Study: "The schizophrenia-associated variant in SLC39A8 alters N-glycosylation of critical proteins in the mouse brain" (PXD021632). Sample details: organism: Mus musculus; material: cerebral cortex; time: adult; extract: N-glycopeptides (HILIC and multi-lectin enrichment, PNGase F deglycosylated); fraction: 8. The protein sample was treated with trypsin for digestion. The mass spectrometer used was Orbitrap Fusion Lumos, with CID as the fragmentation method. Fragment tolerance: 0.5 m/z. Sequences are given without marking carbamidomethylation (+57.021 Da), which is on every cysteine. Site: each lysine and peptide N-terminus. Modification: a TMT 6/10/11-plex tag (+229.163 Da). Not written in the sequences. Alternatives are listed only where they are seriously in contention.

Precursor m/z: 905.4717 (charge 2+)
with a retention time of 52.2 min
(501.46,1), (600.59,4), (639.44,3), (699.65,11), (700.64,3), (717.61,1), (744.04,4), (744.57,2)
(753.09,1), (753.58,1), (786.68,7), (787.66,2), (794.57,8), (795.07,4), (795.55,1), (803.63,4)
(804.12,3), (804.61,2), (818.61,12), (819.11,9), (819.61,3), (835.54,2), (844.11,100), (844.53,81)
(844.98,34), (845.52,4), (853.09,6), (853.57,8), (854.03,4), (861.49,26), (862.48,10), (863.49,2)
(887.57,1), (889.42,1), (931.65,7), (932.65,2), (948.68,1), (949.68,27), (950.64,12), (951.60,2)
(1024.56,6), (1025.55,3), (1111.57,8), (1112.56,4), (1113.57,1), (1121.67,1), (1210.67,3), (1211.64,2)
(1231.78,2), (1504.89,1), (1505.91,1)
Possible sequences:
1. LSAVVSYPNADSATVS, 0.90
Chemical formula: C76[13C]4H129N18[15N]O28; Theoretical neutral mass: 1808.9359 Da; Precursor mass error: -3.9 ppm; Intensity explained: 49%; Cleavages seen: 7 of 15; Neutral mass: 1808.929 Da
Peak annotations:
- y9-NH3, 844.53
- b7, 949.68
- y9, 861.49
- b7 iso1, 950.64
- b5, 699.65
- y9 iso1, 862.48
- y11, 1111.57
- b6, 786.68
- b7-H2O, 931.65
- y10, 1024.56
- b4, 600.59
- y11 iso1, 1112.56
- b5 iso1, 700.64
- y12, 1210.67
- y10 iso1, 1025.55
- b6 iso1, 787.66
- y12 iso1, 1211.64
- b10, 1231.78
- b13, 1504.89
- b13 iso1, 1505.91
- b3, 501.46